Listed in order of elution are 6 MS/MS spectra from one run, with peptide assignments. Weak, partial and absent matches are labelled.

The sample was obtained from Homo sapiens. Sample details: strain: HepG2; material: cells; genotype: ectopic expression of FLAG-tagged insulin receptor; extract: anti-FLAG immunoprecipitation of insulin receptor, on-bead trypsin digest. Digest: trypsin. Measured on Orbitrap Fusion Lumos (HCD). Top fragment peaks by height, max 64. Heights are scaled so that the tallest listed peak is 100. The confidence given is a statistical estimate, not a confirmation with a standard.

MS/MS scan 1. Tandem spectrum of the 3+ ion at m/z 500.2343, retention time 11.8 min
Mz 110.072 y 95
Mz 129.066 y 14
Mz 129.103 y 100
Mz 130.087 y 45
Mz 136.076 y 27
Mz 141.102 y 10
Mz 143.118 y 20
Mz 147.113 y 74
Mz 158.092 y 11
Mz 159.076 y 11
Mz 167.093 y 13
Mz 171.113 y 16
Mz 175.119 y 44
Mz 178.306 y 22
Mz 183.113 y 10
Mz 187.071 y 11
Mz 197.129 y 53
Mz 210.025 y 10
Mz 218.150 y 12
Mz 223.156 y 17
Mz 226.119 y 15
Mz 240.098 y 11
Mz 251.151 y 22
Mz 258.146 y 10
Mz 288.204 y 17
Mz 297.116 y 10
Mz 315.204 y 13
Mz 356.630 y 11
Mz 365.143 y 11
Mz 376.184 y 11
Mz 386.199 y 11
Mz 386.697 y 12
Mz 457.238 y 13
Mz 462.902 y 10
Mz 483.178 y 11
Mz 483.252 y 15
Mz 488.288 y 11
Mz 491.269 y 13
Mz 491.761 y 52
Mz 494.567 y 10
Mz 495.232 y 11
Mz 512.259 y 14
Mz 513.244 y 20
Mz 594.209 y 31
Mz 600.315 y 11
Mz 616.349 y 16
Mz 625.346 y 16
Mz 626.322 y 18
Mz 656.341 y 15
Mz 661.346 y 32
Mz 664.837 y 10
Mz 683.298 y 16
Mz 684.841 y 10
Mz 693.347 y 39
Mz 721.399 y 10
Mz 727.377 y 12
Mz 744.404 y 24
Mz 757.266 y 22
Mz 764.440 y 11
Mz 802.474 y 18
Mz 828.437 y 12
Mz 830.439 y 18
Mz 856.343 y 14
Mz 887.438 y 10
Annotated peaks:
y1 +K 147.113
y3 +NN[+0.9840] 376.184
y4 +H 513.244
y5 +I 626.322
b4 483.178
y1-H2O 129.103
y1-NH3 130.087
y4-H2O 495.232
b5-NH3 594.209
b5-H2O++ 297.116
b7-NH3 856.343
a2 158.092
immonium H 110.072
immonium Y 136.076
ID: QGC[+57.0215]HQYVIHNN[+0.9840]K
Probability correct: 0.60
Not ruled out: QGC[+57.0215]HQYVIHN[+0.9840]NK (0.20); none of these (0.20)
Positional isomers that this scan does not fully resolve.
Neutral mass: 1497.681 Da

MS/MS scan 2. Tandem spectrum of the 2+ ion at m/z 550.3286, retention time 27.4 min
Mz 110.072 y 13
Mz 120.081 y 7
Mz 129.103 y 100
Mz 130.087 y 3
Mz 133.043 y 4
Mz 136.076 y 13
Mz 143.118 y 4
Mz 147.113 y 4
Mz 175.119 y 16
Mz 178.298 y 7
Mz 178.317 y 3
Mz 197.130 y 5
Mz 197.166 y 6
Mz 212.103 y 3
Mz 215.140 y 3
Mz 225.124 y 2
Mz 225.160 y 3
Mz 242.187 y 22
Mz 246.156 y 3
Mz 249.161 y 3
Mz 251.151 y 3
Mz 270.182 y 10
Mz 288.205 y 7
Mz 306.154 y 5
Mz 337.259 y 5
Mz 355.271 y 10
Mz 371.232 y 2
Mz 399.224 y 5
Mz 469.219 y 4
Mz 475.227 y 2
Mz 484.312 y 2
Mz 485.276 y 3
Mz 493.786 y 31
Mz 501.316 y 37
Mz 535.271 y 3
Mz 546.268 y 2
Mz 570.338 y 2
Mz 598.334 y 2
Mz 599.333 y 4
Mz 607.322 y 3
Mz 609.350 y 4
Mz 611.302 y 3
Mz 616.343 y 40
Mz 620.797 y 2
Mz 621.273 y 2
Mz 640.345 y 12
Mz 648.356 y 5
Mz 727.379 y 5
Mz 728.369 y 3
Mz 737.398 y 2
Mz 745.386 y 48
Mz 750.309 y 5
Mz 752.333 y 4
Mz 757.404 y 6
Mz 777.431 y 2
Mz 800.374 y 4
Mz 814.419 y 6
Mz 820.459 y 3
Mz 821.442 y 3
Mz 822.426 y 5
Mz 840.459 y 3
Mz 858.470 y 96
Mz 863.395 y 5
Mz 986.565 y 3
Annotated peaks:
y1 +R 175.119
y5 501.316
y6 +N[+0.9840] 616.343
y7 +E 745.386
y8 +L 858.470
y9 +K 986.565
y9++ 493.786
b2 +LK 242.187
b3 +L 355.271
b4 +E 484.312
y7-H2O 727.379
y8-H2O 840.459
y9-NH3++ 485.276
b2-NH3 225.160
b3-H2O 337.259
int. GLV 270.182
int. KLE 371.232
ID: LKLEN[+0.9840]GGLVR
Probability correct: 0.99
Mods: deamidation on N5
Intensity explained: 53%
Backbone bonds with an ion: 6 of 9
Protein: ORC ubiquitin ligase 1 (OBI1, Q5W0B1)
Neutral mass: 1098.643 Da

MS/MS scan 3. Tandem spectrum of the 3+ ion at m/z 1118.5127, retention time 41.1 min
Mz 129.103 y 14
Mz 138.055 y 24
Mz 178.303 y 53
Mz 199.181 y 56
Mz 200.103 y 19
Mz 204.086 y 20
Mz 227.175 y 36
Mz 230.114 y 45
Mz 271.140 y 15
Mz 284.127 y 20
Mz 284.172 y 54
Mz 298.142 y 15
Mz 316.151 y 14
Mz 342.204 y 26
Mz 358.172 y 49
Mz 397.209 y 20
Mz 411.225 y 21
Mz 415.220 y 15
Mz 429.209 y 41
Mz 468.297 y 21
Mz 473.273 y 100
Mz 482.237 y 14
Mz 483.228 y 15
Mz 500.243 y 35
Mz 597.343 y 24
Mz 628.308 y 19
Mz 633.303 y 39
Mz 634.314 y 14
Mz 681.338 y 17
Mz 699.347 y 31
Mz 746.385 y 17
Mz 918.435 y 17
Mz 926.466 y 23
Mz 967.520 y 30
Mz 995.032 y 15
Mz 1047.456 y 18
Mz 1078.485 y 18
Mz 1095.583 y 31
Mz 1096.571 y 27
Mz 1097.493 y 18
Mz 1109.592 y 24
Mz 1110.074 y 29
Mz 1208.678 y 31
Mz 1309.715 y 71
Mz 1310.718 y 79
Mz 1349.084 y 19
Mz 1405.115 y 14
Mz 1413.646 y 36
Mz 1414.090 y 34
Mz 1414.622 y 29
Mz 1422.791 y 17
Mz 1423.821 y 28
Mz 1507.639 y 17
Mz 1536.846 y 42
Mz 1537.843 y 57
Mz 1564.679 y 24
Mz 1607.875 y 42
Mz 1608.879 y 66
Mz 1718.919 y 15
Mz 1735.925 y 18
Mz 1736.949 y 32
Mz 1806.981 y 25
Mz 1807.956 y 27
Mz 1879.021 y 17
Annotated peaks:
y5 473.273
y6 +C[+57.0215] 633.303
y7 +I 746.385
y9 +GD 918.435
y23++ 1349.084
b2 +IL 227.175
b3 +D 342.204
y1-H2O 129.103
y24-NH3++ 1405.115
b4-H2O 411.225
a2 199.181
ID: ILDSVED[+57.0215]NYIVLNKDDNEEC[+57.0215]GDIC[+57.0215]PGTAK
Probability correct: 0.05
Not ruled out: ILDSVEDNYIVLNKDDNEE[+57.0215]C[+57.0215]GDIC[+57.0215]PGTAK (0.05); ILDSVEDNYIVLNKDDNE[+57.0215]EC[+57.0215]GDIC[+57.0215]PGTAK (0.05); ILDSVEDNYIVLNKD[+57.0215]DNEEC[+57.0215]GDIC[+57.0215]PGTAK (0.05); none of these (0.80)
Positional isomers that this scan does not fully resolve.
Neutral mass: 3352.516 Da

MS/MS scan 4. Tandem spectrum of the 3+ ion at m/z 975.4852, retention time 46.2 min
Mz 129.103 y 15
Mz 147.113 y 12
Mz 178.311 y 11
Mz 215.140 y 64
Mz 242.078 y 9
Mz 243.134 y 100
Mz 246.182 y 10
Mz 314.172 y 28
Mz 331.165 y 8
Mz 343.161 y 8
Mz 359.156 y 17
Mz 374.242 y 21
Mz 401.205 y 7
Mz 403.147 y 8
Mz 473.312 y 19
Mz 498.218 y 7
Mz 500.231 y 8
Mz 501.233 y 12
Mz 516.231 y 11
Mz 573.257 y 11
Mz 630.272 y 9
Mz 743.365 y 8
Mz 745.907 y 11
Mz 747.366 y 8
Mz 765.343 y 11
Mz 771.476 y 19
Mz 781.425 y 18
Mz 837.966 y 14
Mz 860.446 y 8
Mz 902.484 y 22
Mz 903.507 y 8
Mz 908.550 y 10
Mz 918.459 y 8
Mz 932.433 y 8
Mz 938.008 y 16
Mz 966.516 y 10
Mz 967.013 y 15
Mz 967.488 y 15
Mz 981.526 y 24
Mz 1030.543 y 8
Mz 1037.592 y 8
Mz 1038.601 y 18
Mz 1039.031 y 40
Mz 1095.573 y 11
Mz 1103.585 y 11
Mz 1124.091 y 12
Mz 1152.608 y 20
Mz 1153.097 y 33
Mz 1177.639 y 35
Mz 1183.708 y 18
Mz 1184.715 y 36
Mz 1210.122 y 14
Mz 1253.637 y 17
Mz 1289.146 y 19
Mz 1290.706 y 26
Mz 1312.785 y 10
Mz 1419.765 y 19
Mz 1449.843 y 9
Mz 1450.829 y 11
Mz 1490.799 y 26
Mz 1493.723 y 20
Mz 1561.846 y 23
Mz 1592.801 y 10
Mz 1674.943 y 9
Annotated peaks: no assignments
ID: none found
Neutral mass: 2923.434 Da

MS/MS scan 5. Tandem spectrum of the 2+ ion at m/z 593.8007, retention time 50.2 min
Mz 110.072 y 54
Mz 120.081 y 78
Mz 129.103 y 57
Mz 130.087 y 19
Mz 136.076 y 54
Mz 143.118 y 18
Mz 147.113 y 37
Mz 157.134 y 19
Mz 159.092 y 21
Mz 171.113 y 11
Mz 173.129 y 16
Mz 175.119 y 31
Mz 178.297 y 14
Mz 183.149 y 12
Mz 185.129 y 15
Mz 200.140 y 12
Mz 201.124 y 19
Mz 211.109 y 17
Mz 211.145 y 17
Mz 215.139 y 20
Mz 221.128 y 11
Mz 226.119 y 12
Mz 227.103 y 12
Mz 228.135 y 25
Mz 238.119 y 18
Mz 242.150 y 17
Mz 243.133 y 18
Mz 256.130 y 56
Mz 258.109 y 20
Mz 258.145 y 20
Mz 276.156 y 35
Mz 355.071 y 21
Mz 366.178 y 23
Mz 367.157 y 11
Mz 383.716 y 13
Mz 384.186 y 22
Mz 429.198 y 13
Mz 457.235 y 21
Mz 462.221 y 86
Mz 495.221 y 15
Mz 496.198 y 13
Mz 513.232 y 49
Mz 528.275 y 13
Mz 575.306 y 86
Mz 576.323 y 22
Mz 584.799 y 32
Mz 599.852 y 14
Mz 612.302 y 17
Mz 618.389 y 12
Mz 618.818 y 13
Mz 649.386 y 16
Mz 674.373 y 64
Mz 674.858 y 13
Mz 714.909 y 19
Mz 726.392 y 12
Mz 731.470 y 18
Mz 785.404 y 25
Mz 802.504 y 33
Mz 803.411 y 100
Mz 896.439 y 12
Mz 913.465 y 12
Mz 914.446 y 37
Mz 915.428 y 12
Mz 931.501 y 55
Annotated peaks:
y1 +K 147.113
y2 +E 276.156
y4 +GE 462.221
y5 +L 575.306
y6 +V 674.373
y7 +E 803.411
b2 +[+27.9949]-NL 256.130
b3 +Q 384.186
b4 +E 513.232
b5 +V 612.302
y1-H2O 129.103
y1-NH3 130.087
y2-H2O 258.145
y7-H2O 785.404
y8-H2O 913.465
y8-NH3 914.446
y8-H2O++ 457.235
b2-H2O 238.119
b3-H2O 366.178
b4-H2O 495.221
a2 228.135
parent-H2O++ 584.799
int. LG-CO 143.118
int. LG 171.113
int. LQ 242.150
int. QE 258.109
int. LGEE 429.198
ID: [+27.9949]-NLQEVLGEEK
Probability correct: 0.75
Not ruled out: none of these (0.25)
Neutral mass: 1185.587 Da

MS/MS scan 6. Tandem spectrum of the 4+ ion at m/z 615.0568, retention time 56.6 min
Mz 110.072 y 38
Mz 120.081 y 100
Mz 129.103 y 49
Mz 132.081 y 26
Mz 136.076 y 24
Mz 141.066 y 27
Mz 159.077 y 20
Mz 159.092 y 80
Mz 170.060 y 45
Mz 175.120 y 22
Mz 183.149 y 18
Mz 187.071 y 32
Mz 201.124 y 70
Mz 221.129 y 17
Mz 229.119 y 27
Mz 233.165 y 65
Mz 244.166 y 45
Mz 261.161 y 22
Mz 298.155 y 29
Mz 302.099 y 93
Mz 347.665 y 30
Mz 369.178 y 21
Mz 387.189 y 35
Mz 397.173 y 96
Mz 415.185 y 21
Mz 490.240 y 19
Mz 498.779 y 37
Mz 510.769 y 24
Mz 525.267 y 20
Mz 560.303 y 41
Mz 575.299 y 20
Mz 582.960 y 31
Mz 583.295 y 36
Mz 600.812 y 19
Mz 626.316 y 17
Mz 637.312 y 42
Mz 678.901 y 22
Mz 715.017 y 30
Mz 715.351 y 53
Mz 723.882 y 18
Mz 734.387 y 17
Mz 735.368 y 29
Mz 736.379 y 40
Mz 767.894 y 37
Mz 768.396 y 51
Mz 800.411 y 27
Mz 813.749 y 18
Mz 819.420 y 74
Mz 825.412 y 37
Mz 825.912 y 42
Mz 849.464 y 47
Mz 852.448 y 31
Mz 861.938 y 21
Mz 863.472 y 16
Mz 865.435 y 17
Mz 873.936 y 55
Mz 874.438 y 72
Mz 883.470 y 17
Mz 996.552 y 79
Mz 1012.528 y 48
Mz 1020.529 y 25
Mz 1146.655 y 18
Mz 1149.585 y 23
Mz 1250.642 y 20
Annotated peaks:
y1 +R 175.120
y3 +WE 490.240
y4 +F 637.312
y5 +V 736.379
y6 +L 849.464
y7 +Y 1012.528
y8 +H 1149.585
y8++ 575.299
y9 +T 1250.642
y12++ +GNI 767.894
y13++ +N[+0.9840] 825.412
y14++ +P 873.936
y14+++ 582.960
y18+++ 715.017
b2-NH3 298.155
b6-NH3++ 347.665
int. PPSD 397.173
immonium H 110.072
immonium F 120.081
immonium Y 136.076
immonium W 159.092
y14+++ iso1 583.295
y18+++ iso1 715.351
y12++ iso1 768.396
y13++ iso1 825.912
y14++ iso1 874.438
ID: WKPPSDPN[+0.9840]GNITHYLVFWER
Probability correct: 0.90
Mods: deamidation on N8
Intensity explained: 48%
Backbone bonds with an ion: 12 of 19
Protein: Insulin receptor (INSR, P06213)
Neutral mass: 2456.198 Da